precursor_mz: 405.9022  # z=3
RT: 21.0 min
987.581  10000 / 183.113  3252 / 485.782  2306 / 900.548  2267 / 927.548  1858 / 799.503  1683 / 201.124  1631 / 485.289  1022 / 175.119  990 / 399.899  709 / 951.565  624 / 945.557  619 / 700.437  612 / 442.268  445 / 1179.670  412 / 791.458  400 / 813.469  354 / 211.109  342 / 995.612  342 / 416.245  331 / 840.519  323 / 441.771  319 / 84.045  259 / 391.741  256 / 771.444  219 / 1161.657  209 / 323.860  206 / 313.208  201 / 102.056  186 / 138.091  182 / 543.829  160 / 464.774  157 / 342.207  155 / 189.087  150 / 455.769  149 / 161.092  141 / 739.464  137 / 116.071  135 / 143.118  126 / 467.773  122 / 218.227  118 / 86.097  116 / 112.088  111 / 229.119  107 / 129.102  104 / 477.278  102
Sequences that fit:
1) EVSTVNVRRR (confidence 0.99)
Molecular formula: C49H90N20O16
Intensity explained: 69%
Bonds covered: 6 of 9
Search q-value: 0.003
Organism: Homo sapiens
Residues whose order the peaks leave open: N6-R9
Assigned peaks:
  175.119 y1+
  700.437 y5+
  799.503 y6+
  900.548 y7+
  987.581 y8+
  543.829 y9++
  229.119 b2+
  313.208 y2-H2O+
  342.207 y5-NH3++
  391.741 y6-NH3++
  441.771 y7-H2O++
  442.268 y7-NH3++
  485.289 y8-H2O++
  485.782 y8-NH3++
  211.109 b2-H2O+
  102.056 a1+
  201.124 a2+
  399.899 precursor-H2O+++
  161.092 int(ST-CO)
  189.087 int(ST)
  84.045 imm. E-H2O
  112.088 imm. R-NH3

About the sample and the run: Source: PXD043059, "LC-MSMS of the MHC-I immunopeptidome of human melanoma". Sample source (organism): Homo sapiens. Conditions of this sample: extract: MHC class I immunoprecipitated peptides. Proteolytic digestion was not part of the sample preparation. Acquisition was done on orbitrap.